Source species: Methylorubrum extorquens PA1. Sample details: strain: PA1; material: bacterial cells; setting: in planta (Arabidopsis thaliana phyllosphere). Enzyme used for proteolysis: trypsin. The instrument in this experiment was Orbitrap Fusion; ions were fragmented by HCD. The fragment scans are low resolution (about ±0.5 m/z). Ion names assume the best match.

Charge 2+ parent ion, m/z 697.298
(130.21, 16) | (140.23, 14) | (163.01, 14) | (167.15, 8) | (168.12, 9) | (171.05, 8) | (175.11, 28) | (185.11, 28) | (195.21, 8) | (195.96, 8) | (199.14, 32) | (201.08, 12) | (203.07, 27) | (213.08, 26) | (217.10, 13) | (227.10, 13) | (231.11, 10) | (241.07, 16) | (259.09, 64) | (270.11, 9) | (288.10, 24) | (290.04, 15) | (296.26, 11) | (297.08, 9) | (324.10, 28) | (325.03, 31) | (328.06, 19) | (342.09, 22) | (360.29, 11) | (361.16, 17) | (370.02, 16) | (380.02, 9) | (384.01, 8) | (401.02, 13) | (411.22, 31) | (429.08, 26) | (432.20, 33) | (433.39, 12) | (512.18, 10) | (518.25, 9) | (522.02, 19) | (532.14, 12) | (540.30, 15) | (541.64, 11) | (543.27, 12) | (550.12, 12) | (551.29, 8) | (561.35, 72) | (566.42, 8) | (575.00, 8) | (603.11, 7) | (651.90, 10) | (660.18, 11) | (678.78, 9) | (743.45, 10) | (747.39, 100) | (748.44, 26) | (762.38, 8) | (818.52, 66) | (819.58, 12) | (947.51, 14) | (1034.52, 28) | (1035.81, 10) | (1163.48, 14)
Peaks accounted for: 175.11 -> y1+ +R, 290.04 -> y2+ +D, 361.16 -> y3+ +A, 432.20 -> y4+ +A, 561.35 -> y5+ +E, 747.39 -> y6+ +W, 818.52 -> y7+ +A, 947.51 -> y8+ +E, 1034.52 -> y9+ +S, 1163.48 -> y10+ +E, 231.11 -> b2+ +ET, 360.29 -> b3+ +E, 543.27 -> y5-H2O+, 213.08 -> b2-H2O+, 342.09 -> b3-H2O+, 429.08 -> b4-H2O+, 203.07 -> a2+, 433.39 -> y4+ isotope, 748.44 -> y6+ isotope, 819.58 -> y7+ isotope
Best hit: ETESEAWEAADR, probability 0.99
Mods: none
Bonds covered: 10 of 11
Precursor neutral mass: 1392.581 Da
Stretches of unproven order: E1-T2